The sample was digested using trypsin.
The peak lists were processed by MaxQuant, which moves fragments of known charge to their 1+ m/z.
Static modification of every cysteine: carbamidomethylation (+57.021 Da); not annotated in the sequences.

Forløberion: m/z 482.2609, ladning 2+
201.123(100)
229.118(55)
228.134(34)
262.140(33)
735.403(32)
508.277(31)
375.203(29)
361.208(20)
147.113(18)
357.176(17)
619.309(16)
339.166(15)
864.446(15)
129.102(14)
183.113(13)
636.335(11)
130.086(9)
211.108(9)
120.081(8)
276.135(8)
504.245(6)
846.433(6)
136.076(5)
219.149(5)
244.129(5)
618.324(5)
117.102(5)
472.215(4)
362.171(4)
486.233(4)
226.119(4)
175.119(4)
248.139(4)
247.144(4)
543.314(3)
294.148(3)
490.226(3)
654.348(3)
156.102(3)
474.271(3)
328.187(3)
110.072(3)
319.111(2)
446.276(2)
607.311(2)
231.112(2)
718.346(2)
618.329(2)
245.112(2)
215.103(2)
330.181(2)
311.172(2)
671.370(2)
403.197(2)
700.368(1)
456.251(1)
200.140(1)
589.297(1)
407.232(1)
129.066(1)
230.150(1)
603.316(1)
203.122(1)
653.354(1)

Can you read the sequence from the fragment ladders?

Precursor m/z 482.2609, charge 2+, neutral mass 962.507 Da.

y series, C-terminal end first, starting from the mass of water plus a proton (19.018):
y1 147.113: +128.095 = K
y2 262.140: +115.027 = D
y3 361.208: +99.068 = V
y4 508.277: +147.069 = F
y5 636.335: +128.058 = Q
y6 735.403: +99.068 = V
y7 864.446: +129.043 = E
From the final y ion to the full peptide (MH+): 99.07 = V

b ions: N-terminus first, starting mass one proton (1.007):
b2 229.118: +228.111 = possibly D + L/I, or E + V, or M + P (order not shown)
b3 328.187: +99.069 = V
b5 603.316: +275.129 = possibly F + Q, or K + M(+15.99) (order not shown)
What remains between the final b ion and the whole peptide (MH+, less water)? 342.19 = possibly R + W (order not shown)

So the match is VEVQFVDK, and its mass works out to 962.507 Da.

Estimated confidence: very high, 99%
Fragment annotation: 120.081 F immonium; 129.102 y1-18; 130.086 y1-17; 147.113 y1; 200.140 int. VQ-28; 201.123 a2; 211.108 b2-18; 215.103 int. VD; 219.149 int. FV-28; 228.134 int. VQ; 229.118 b2; 244.129 y2-18; 245.112 y2-17; 247.144 int. FV; 248.139 int. QF-28; 262.140 y2; 276.135 int. QF; 328.187 b3; 339.166 int. EVQ-18; 357.176 int. EVQ; 361.208 y3; 362.171 int. FVD; 375.203 int. VQF; 474.271 int. VQFV; 504.245 int. EVQF; 508.277 y4; 603.316 b5; 618.324 y5-18; 619.309 y5-17; 636.335 y5; 735.403 y6; 846.433 y7-18; 864.446 y7